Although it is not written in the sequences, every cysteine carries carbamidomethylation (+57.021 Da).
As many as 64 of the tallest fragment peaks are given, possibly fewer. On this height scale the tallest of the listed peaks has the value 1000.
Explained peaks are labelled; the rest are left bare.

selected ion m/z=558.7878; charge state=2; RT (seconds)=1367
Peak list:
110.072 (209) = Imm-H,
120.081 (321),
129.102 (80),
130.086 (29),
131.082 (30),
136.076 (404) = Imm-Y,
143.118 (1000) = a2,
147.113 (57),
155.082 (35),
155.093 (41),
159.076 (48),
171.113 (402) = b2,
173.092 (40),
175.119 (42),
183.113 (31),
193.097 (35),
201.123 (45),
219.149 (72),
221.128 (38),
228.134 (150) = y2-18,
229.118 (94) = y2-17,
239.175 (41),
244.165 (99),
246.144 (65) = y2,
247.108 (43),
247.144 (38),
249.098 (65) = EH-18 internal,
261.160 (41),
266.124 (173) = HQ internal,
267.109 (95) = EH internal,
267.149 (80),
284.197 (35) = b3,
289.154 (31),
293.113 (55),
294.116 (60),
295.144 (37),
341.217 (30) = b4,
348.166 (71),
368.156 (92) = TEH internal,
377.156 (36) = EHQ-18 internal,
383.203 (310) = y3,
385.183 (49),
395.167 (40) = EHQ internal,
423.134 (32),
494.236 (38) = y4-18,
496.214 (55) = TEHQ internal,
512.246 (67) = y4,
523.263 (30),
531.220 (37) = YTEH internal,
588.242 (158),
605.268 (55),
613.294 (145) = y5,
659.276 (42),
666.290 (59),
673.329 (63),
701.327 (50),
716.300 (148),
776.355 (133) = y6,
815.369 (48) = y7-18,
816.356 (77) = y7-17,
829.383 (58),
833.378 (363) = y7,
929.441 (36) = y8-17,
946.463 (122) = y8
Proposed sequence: GILGYTEHQV
Assignment confidence: high
Modifications: none; Molecular formula: C50H77N13O16; Monoisotopic mass: 1115.5611 Da; Error: -0.1 ppm; Backbone bonds with an ion: 7 of 9; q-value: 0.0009; Organism: Homo sapiens

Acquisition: Organism(s): Homo sapiens. Sample conditions: material: sputum. The protease here was trypsin. Instrument for these spectra: Q Exactive HF.